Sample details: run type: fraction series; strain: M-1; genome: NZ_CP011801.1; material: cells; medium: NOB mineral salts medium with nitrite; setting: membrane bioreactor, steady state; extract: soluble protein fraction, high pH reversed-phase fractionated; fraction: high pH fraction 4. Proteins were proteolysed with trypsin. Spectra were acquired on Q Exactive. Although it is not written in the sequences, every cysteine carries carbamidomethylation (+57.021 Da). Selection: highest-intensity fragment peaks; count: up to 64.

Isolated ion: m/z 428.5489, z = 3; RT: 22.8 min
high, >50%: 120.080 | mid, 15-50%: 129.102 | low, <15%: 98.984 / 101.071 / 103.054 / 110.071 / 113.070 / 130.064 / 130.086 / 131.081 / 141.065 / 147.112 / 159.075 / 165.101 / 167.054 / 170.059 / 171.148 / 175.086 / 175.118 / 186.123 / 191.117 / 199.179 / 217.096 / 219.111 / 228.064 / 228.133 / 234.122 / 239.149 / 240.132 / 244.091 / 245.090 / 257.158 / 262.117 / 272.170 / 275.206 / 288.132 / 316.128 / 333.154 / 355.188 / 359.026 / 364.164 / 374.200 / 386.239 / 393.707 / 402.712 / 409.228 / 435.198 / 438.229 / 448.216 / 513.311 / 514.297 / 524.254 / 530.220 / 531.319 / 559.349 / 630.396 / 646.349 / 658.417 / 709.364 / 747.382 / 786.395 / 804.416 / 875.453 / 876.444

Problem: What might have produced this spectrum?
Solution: FNFAGTDQQKK - 0.99

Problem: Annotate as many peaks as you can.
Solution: y1 147.112, y2 275.206, y4 531.319, y5 646.349, y6(2+) 374.200, y7 804.416, y7(2+) 402.712, y8 875.453, y8(2+) 438.229, b2 262.117, y1-18 129.102, y1-17 130.086, y3-17 386.239, y4-18 513.311, y4-17 514.297, y7-18(2+) 393.707, b2-17 245.090, a2 234.122, int GT-28 131.081, int GT-18 141.065, int GT 159.075, int FA-28 191.117, int FA 219.111, int DQ 244.091, int QK 257.158, int NFA 333.154, Imm-Q 101.071, Imm-F 120.080

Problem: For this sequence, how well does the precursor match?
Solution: Theoretical m/z = 428.5508, thus error = -4.5 ppm.

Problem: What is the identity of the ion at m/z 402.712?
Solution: m/z 402.712: y7(2+), the last 7 residues (GTDQQKK), charge 2+.

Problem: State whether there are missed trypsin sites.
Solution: Count: 1. Location: after K10.